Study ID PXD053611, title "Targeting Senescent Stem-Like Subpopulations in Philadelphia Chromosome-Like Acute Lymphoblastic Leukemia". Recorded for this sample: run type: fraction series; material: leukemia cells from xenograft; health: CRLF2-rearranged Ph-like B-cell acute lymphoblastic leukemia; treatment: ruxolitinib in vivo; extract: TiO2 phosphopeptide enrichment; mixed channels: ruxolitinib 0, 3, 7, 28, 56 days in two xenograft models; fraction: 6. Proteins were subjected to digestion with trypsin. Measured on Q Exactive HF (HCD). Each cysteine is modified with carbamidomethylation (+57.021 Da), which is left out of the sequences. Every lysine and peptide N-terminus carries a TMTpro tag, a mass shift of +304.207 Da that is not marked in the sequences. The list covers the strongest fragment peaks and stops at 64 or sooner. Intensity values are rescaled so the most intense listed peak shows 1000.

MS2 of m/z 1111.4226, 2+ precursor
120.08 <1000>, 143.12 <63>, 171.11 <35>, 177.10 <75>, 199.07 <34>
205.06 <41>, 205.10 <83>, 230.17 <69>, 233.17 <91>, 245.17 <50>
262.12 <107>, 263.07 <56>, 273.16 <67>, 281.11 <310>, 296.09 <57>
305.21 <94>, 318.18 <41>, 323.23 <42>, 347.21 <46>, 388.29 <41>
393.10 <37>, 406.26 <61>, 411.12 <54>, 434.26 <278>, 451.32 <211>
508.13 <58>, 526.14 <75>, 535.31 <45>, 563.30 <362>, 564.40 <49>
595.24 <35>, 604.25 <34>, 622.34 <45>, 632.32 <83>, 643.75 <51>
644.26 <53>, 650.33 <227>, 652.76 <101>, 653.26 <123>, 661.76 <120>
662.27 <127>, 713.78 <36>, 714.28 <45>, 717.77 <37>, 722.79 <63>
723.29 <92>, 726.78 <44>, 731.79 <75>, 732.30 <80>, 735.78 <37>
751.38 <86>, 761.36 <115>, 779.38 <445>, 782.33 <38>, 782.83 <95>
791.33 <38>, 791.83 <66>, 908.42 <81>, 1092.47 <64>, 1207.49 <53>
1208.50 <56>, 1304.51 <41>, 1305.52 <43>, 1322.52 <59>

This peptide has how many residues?
It has 16 residues.

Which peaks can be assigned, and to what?
281.11 is y2 +FD | 434.26 is b1 +E | 563.30 is b2 +E | 650.33 is b3 +S | 779.38 is b4 +E | 908.42 is b5 +E | 632.32 is b3-H2O | 761.36 is b4-H2O | 1092.47 is b7-H3PO4 | 1207.49 is b8-H3PO4 | 1322.52 is b9-H3PO4 | 406.26 is a1 | 535.31 is a2 | 622.34 is a3 | 751.38 is a4 | 143.12 is int(GL-CO) | 171.11 is int(GL) | 177.10 is int(GF-CO) | 205.06 is int(M(ox)G) | 205.10 is int(GF) | 262.12 is int(GFG) | 263.07 is int(DM(ox)) | 318.18 is int(FGL) | 120.08 is F immonium | 305.21 is cleaved tag | 1208.50 is b8-H3PO4 isotope

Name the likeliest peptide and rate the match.
EESEES(ph)DDDM(ox)GFGLFD
ID confidence: near certain
Lower-ranked matches: none found

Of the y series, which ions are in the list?
y2.

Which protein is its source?
Large ribosomal subunit protein P2 (Rplp2, P99027), residues 100 to 115; number of other genes with the same peptide: 1.